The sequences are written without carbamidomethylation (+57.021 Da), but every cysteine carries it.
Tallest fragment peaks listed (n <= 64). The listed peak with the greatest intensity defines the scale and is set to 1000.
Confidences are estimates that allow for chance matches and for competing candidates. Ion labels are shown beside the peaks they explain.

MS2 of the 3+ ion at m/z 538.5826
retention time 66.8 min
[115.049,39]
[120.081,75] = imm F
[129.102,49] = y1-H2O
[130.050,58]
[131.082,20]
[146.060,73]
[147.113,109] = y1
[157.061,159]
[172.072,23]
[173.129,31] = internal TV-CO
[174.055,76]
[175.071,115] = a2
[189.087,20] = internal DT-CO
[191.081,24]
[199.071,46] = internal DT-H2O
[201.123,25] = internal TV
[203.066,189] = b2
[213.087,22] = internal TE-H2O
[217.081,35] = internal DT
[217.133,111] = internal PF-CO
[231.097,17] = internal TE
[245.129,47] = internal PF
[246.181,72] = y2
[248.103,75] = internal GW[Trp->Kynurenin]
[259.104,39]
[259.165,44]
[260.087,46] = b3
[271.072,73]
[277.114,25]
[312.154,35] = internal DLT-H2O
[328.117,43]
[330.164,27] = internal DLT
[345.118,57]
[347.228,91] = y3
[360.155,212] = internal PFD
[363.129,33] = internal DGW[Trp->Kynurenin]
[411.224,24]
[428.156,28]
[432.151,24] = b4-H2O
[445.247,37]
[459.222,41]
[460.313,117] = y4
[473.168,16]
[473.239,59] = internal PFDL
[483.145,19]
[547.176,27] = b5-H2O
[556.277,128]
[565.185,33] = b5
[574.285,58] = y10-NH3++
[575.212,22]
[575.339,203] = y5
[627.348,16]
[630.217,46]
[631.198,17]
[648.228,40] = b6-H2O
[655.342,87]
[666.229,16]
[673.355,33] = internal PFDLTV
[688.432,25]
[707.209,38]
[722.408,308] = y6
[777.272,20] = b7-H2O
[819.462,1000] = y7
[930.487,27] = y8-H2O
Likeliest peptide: SDGW[Trp->Kynurenin]DTEPFDLTVK, probability 90%
Formula: C71H104N16O27
Monoisotopic mass: 1612.7257 Da
Precursor error: +0.2 ppm
Explained intensity: 72%
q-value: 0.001

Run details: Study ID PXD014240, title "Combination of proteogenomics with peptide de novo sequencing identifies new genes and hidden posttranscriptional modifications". Species sampled: Sordaria macrospora. Proteolysis was carried out with trypsin.